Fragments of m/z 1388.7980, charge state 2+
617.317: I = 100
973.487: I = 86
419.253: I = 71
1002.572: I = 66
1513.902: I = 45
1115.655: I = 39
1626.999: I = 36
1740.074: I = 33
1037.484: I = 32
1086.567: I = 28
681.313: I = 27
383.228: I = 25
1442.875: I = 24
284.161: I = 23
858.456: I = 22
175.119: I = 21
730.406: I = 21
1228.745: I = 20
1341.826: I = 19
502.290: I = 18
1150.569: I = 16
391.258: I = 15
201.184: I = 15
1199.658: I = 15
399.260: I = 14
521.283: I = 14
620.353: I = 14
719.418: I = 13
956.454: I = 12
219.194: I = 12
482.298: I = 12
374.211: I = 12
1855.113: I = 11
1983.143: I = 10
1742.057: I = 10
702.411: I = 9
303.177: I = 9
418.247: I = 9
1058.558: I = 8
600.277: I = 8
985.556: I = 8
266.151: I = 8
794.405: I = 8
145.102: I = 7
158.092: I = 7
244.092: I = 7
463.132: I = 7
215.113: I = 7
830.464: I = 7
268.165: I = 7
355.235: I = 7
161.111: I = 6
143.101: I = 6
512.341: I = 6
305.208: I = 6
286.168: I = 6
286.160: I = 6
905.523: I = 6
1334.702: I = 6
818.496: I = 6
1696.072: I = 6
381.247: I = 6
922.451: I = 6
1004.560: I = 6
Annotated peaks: 175.119 = y1, 303.177 = y3, 374.211 = y4, 521.283 = y5, 620.353 = y6, 719.418 = y7, 818.496 = y8, 905.523 = y9, 1002.572 = y10, 1115.655 = y11, 1228.745 = y12, 1341.826 = y13, 1442.875 = y14, 1513.902 = y15, 1626.999 = y16, 1740.074 = y17, 1855.113 = y18, 1983.143 = y19, 419.253 = b1, 681.313 = b3, 794.405 = b4, 922.451 = b5, 1037.484 = b6, 1150.569 = b7, 1334.702 = b9, 158.092 = y1-NH3, 215.113 = y2-NH3, 985.556 = y10-NH3, 502.290 = b2-CH4SO, 617.317 = b3-CH4SO, 730.406 = b4-CH4SO, 858.456 = b5-CH4SO, 973.487 = b6-CH4SO, 1086.567 = b7-CH4SO, 1199.658 = b8-CH4SO, 391.258 = a1, 244.092 = int(QD), 266.151 = int(PSV-H2O), 284.161 = int(PSV), 383.228 = int(PSVV), 399.260 = int(IIAT), 482.298 = int(PSVVV)
Call: (itraq8)-NM(ox)DLQDIIATLILPSVVVFAAGR
Certainty: 0.90
Mods: an iTRAQ 8-plex tag on the N-terminus and oxidation on M2; Molecular formula: C118[13C]7H210N31[15N]O36S; Monoisotopic mass: 2775.5511 Da; Mass error: +10.9 ppm; Matched intensity: 85%; Bonds covered: 20 of 22; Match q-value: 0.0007; Protein match: Uncharacterized protein (PTTT1_LOCUS32942, A0A8J9T9E1); Protein's organism: Phaeodactylum tricornutum; Neutral mass: 2775.581 Da; Residues the ladder does not order: M2-D3, A21-G22

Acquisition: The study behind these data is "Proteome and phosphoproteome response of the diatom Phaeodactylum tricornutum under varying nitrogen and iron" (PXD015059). The sample was prepared from Phaeodactylum tricornutum. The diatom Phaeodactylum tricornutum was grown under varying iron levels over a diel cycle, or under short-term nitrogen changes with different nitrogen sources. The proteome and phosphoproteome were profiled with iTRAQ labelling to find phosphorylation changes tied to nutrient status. The sample: material: cells. Digest: trypsin. Analysis was carried out on LTQ Orbitrap Velos.